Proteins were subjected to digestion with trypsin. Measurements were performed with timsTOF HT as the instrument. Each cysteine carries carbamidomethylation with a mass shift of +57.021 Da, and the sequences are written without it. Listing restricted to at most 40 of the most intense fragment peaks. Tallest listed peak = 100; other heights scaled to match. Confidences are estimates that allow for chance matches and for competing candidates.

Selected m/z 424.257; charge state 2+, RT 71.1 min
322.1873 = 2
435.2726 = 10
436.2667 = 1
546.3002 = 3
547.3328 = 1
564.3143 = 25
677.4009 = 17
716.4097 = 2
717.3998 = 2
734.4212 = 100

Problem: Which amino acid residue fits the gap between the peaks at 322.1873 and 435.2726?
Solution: Gap of 113.0853 observed, consistent with residue mass 113.0841 for leucine or isoleucine (L/I).

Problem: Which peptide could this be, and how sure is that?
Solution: IGLEIFR
Confidence: 0.99
Also possible: none close

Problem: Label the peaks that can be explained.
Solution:
y2	322.1873
y3	435.2726
y4-H2O	546.3002
y4	564.3143
y5	677.4009
y6-H2O	716.4097
y6-NH3	717.3998
y6	734.4212

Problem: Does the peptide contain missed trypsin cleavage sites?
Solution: Missed cleavages: none.